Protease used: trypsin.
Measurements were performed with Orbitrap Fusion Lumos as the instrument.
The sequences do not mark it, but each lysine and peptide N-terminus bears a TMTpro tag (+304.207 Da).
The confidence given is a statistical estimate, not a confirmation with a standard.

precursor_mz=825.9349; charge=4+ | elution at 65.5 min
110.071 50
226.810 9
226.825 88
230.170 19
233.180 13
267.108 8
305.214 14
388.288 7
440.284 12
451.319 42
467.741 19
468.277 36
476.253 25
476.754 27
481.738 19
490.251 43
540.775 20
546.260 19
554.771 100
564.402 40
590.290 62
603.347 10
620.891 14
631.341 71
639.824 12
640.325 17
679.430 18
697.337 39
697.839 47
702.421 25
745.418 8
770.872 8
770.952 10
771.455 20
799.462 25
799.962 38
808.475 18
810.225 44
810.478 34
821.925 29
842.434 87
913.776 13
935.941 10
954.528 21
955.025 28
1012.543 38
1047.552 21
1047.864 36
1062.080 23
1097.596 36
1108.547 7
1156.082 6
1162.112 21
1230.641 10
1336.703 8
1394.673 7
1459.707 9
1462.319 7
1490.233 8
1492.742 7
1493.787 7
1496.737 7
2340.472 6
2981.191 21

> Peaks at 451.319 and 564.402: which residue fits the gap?
A residue mass of 113.084, that of leucine or isoleucine (L/I), matches the observed gap of 113.083.

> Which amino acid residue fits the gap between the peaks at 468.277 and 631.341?
The spacing comes out at 163.064. That corresponds to tyrosine (Y), residue mass 163.063.

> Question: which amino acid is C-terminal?
K (lysine).

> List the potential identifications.
YYPNHEAVDFYGHYKEDIK (near certain, 99%)

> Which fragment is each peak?
* 451.319 = y1
* 564.402 = y2
* 679.430 = y3
* 808.475 = y4
* 620.891 = y5^2
* 702.421 = y6^2
* 770.952 = y7^2
* 799.462 = y8^2
* 954.528 = y10^2
* 468.277 = b1
* 631.341 = b2
* 842.434 = b4
* 490.251 = b5^2
* 1108.547 = b6
* 554.771 = b6^2
* 590.290 = b7^2
* 639.824 = b8^2
* 697.337 = b9^2
* 770.872 = b10^2
* 481.738 = b5-17^2
* 546.260 = b6-17^2
* 440.284 = a1
* 603.347 = a2
* 267.108 = int HE
* 110.071 = H immonium
* 305.214 = intact tag
* 640.325 = b8^2 13C
* 697.839 = b9^2 13C
* 799.962 = y8^2 13C
* 955.025 = y10^2 13C

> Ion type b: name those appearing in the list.
b1, b2, b4, b5, b6, b7, b8, b9 and b10.

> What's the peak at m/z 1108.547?
m/z 1108.547 corresponds to b6, i.e. the first 6 residues (YYPNHE), charge 1+.